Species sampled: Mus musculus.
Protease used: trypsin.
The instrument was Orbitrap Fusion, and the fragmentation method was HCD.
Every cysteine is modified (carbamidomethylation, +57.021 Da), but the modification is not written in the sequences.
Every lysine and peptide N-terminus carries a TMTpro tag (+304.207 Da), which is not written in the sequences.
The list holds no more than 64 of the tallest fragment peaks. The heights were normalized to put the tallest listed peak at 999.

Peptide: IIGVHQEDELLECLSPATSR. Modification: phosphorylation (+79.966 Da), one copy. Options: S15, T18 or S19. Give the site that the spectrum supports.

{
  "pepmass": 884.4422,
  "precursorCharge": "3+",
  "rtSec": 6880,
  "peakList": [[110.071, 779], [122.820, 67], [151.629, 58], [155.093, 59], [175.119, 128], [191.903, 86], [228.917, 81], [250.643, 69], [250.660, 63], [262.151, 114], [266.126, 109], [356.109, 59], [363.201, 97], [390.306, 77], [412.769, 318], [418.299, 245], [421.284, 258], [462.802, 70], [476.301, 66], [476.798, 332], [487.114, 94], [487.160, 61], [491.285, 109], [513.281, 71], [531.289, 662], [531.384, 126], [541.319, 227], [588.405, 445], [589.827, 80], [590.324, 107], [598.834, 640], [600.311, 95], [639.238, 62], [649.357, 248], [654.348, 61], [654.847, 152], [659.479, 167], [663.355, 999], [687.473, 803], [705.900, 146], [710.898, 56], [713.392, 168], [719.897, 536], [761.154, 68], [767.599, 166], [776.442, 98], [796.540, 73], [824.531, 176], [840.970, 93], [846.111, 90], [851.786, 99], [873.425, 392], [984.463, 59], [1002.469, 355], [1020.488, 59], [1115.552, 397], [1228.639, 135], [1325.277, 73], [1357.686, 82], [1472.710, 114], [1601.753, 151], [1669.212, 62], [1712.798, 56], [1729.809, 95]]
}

The site is S15, and the peptide is written IIGVHQEDELLECLS(ph)PATSR. What is seen for y3 at 363.201 and y5 at 531.289 fits S15 and does not fit T18. When tested against y2 at 262.151, y3 at 363.201 and y5 at 531.289, the placement at S15 holds and the placement at S19 does not.

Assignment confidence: 0.99
Annotated peaks:
663.36: b9²⁺
687.47: b4
110.07: Imm-H
531.29: y5
598.83: b8²⁺
719.90: b10²⁺
588.41: b3
1115.55: y10-H3PO4
873.43: y8-H3PO4
1002.47: y9-H3PO4
476.80: b6²⁺
412.77: b5²⁺
418.30: b1
541.32: b7²⁺
824.53: b5
713.39: y7-H3PO4
659.48: a4
654.85: b9-NH3²⁺
1601.75: y14-H3PO4
1228.64: y11-H3PO4
175.12: y1
531.38: b2
262.15: y2
1472.71: y13-H3PO4
266.13: internal HQ
590.32: b8-NH3²⁺
851.79: parent-H3PO4³⁺
776.44: b11²⁺
363.20: y3
1729.81: y15-H3PO4
600.31: y6-H3PO4
1357.69: y12-H3PO4
589.83: b8-H2O²⁺
390.31: a1
796.54: a5
513.28: y5-H2O
654.35: b9-H2O²⁺
710.90: b10-H2O²⁺